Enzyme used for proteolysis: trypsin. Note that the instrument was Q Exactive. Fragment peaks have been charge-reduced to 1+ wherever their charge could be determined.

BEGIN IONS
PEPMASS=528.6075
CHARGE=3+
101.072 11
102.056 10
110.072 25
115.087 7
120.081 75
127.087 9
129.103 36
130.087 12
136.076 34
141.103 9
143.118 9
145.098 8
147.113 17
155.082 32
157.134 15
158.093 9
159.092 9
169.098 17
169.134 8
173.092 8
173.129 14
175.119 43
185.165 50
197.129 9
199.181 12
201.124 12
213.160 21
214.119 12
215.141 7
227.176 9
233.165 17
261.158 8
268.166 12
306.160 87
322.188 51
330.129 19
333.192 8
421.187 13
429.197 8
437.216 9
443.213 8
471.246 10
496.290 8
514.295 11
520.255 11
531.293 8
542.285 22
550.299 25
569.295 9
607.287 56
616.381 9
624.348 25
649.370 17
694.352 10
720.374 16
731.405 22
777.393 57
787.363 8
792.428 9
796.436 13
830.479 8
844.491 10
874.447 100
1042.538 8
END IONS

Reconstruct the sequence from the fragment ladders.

In neutral form, the 3+ precursor at m/z 528.6075 has a mass of 1582.801 Da.

y ladder as read from the C-terminus, with water plus a proton (19.018) as the base:
y1 175.119: +156.101 = R
y2 306.160: +131.041 = M
y3 421.187: +115.027 = D
y4 520.255: +99.068 = V
y5 607.287: +87.032 = S
y6 720.374: +113.087 = L/I
y7 777.393: +57.019 = G
y8 874.447: +97.054 = P
y10 1042.538: +168.091 = tentatively A + P, order unknown
The gap from the last y ion to the whole peptide (MH+) is 541.27, which corresponds to an open gap

Series: b; read from: N-terminus; start: a proton (1.007):
b2 213.160: +212.153 = tentatively L/I + V, order unknown
b4 471.246: +258.086 = tentatively E + E
b5 542.285: +71.039 = A

These singly charged ions give only part of the sequence: <212.153><258.086>A<168.091>PGLSVDMR. L = Leu or Ile.

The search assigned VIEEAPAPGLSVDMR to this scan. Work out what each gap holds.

- VI: calculated 212.152, observed 212.153
- EE: calculated 258.085, observed 258.086
- PA: calculated 168.090, observed 168.091
Whole peptide: calculated 1582.802 Da, measured 1582.801.

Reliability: secure, 99%
Explained peaks:
175.119 y1
306.160 y2
421.187 y3
520.255 y4
607.287 y5
720.374 y6
777.393 y7
874.447 y8
1042.538 y10
213.160 b2
471.246 b4
542.285 b5
158.093 y1-NH3
185.165 a2
268.166 int(PGL)
330.129 int(EEA)
443.213 int(IEEA)
569.295 int(PGLSVD)
102.056 immonium E